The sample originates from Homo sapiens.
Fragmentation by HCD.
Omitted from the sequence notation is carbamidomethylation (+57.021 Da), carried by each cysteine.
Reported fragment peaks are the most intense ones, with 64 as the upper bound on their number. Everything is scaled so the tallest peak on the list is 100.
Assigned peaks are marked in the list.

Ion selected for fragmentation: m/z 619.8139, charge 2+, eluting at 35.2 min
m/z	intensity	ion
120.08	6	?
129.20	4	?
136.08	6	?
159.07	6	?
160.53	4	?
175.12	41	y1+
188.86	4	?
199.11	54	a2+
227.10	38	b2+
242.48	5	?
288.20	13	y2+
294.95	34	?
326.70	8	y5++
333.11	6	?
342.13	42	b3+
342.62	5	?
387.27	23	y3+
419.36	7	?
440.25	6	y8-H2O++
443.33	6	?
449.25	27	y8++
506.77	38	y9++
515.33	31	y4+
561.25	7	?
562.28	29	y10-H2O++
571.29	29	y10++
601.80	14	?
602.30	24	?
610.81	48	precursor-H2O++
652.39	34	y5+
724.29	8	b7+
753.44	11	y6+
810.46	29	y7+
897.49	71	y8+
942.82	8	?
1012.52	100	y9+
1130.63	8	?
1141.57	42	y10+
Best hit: PEDSGTHQVLR (0.99)
Formula: C51H83N17O19 | Precursor mass error: +6.6 ppm | Cleavages seen: 10 of 10 | Protein: Polypeptide N-acetylgalactosaminyltransferase 5 (GALNT5, Q7Z7M9) | Protein positions: 415-425 | Organism: Homo sapiens | Observed mass: 1237.613 Da | Order not shown by the fragments: none